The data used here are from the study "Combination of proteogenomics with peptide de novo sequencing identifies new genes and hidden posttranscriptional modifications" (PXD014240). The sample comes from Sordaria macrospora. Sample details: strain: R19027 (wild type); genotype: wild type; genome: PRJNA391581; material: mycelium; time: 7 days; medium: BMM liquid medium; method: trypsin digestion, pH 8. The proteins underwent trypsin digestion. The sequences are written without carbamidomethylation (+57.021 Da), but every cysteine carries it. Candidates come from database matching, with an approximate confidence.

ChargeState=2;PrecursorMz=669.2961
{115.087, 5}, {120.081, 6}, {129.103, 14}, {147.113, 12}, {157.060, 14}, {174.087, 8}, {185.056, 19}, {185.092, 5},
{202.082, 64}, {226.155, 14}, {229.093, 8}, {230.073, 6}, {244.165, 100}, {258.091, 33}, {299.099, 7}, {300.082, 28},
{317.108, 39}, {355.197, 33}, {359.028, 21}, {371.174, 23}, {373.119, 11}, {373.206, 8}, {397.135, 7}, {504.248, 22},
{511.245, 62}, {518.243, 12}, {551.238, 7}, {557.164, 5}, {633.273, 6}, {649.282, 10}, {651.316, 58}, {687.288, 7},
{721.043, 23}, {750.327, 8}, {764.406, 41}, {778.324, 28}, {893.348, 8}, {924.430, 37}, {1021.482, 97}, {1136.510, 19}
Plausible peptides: {"SNDPCIFMEPK": 0.99}
Calculated monoisotopic mass: 1336.5792 Da
Protein's organism: Sordaria macrospora
What each peak is:
120.081 immonium F
129.103 y1-H2O
147.113 y1
174.087 a2
185.056 b2-NH3
202.082 b2
226.155 y2-H2O
244.165 y2
258.091 int PC
299.099 b3-H2O
300.082 b3-NH3
317.108 b3
355.197 y3-H2O
371.174 int PCI
373.119 int DPC
373.206 y3
397.135 b4-NH3
504.248 y4
511.245 y8²⁺
518.243 int PCIF
557.164 b5-NH3
649.282 int PCIFM
651.316 y5
764.406 y6
778.324 int PCIFME
924.430 y7
1021.482 y8
1136.510 y9